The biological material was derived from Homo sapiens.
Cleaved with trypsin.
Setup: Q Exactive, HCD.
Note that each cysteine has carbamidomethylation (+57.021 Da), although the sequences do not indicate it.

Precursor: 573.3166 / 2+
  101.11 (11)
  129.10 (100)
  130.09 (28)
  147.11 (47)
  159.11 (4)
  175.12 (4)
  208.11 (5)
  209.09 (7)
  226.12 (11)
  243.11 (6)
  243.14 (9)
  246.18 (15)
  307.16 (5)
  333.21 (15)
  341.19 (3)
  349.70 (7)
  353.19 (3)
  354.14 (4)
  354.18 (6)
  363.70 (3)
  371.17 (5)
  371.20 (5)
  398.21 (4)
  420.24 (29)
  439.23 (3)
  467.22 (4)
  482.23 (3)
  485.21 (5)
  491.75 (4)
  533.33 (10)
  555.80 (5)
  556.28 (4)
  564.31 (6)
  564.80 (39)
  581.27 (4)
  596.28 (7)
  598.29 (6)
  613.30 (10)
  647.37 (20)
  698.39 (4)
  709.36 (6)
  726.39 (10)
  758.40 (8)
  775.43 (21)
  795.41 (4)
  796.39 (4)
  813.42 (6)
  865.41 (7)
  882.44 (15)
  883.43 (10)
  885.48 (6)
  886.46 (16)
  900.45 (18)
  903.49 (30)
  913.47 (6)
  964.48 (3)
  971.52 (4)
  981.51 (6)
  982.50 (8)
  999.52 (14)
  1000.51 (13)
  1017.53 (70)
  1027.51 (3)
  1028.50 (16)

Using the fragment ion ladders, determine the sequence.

The 2+ precursor at m/z 573.3166 corresponds to a neutral mass of 1144.619 Da.

y series, read from the C-terminus, beginning at water plus a proton (19.018):
y1 147.11: +128.09 = K
y2 246.18: +99.07 = V
y3 333.21: +87.03 = S
y4 420.24: +87.03 = S
y5 533.33: +113.09 = L/I
y6 647.37: +114.04 = N
y7 775.43: +128.06 = Q
y8 903.49: +128.06 = Q
y9 1017.53: +114.04 = N
The gap from the last y ion to the whole peptide (MH+) is 128.10, which corresponds to K

Series: b; read from: N-terminus; start: a proton (1.007):
b2 243.14: +242.13 = maybe E + L/I, or K + N; order not shown
b3 371.20: +128.06 = Q
b5 613.30: +242.10 = maybe N + Q; order not shown
b6 726.39: +113.09 = L/I
b7 813.42: +87.03 = S
b8 900.45: +87.03 = S
b9 999.52: +99.07 = V
(MH+ - H2O) less the final b ion: 128.10 = K

The matching sequence is KNQQNISSVK, which has a calculated mass of 1144.620 Da. The steps do not tell L from I, so the letters chosen there are not shown by the ladders.

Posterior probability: 99%
Fragment matches:
147.11	y1 +K
246.18	y2 +V
333.21	y3 +S
420.24	y4 +S
533.33	y5 +I
647.37	y6 +N
775.43	y7 +Q
903.49	y8 +Q
1017.53	y9 +N
243.14	b2 +KN
371.20	b3 +Q
613.30	b5 +QN
307.16	b5^2
726.39	b6 +I
363.70	b6^2
813.42	b7 +S
900.45	b8 +S
999.52	b9 +V
129.10	y1-H2O
130.09	y1-NH3
758.40	y7-NH3
885.48	y8-H2O
886.46	y8-NH3
1000.51	y9-NH3
226.12	b2-NH3
353.19	b3-H2O
354.18	b3-NH3
482.23	b4-NH3
596.28	b5-NH3
709.36	b6-NH3
795.41	b7-H2O
796.39	b7-NH3
398.21	b7-H2O^2
882.44	b8-H2O
883.43	b8-NH3
981.51	b9-H2O
982.50	b9-NH3
491.75	b9-NH3^2
101.11	a1
698.39	a6
971.52	a9
564.31	p-H2O^2
564.80	p-NH3^2
243.11	internal NQ
371.17	internal NQQ
485.21	internal NQQN